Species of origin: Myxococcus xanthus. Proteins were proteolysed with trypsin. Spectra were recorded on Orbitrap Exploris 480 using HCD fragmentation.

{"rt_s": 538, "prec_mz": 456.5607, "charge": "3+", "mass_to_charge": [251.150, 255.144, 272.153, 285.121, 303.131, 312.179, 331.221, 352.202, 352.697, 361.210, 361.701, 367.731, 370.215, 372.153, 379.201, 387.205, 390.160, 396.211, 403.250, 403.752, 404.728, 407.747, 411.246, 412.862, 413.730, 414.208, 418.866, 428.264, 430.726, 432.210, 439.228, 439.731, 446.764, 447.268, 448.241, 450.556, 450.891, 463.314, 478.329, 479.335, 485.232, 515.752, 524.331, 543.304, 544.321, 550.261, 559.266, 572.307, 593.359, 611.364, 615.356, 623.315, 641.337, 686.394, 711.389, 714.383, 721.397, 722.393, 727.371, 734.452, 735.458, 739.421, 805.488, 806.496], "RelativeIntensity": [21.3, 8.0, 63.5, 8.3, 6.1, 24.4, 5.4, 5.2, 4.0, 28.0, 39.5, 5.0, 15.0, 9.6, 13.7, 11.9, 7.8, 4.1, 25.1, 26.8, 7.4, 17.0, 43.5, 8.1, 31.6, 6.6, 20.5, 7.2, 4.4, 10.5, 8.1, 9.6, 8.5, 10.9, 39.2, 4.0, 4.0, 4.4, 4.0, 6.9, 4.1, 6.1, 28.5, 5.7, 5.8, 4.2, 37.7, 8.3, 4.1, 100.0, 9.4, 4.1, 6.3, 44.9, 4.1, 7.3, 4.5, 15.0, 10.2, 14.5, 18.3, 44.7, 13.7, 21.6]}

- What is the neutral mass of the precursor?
  Take the m/z, subtract 1.00728, multiply what remains by 3, and you get 1366.660 Da.

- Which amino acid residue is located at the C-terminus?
  Arginine (R)

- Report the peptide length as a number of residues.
  Residue count: 12.

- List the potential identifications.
  1. LHSTGDVDPDRR - 0.99

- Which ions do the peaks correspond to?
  {"b2": 251.150, "y4++": 272.153, "y2": 331.221, "y6++": 379.201, "y11+++": 418.866, "b4": 439.228, "parent-H2O+++": 450.556, "parent-NH3+++": 450.891, "y9++": 515.752, "y4": 543.304, "y10-H2O++": 550.261, "y10++": 559.266}